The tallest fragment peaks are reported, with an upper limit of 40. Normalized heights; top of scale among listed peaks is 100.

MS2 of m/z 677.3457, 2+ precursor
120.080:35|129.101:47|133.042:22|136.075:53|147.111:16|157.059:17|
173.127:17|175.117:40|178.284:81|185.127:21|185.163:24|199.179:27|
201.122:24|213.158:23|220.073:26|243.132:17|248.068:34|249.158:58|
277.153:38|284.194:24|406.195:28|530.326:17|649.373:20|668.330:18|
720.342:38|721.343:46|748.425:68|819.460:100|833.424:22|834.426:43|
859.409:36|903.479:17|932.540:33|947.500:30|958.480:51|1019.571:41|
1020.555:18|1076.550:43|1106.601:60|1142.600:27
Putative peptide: C(+57.02)SSSLAAFIIER
Conf.: near certain
Modified residues: carbamidomethylation on C1
Chemical formula: C58H96N16O19S
Precursor error: +0.7 ppm
Backbone bonds with an ion: 7 of 11
Species: Mus musculus
Precursor neutral mass: 1352.677 Da
Order not fixed by the main ion series: C1-S2, A7-F8, I9-E11
Peaks accounted for: 120.080 is Imm-F, 133.042 is a1+, 175.117 is y1+, 220.073 is a2+, 248.068 is b2+, 530.326 is y4+, 668.330 is precursor-H2O++, 748.425 is y6+, 819.460 is y7+, 932.540 is y8+, 1019.571 is y9+, 1106.601 is y10+
Likely interfering peptide: LVAIVDVIDQNR (2+, m/z 677.89): 213.158 is b2+, 284.194 is b3+, 859.409 is y7+, 958.480 is y8+, 1142.600 is y10+

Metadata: Material from Mus musculus was analysed. Protein digestion was performed with trypsin. Acquired on LTQ Orbitrap Elite with HCD.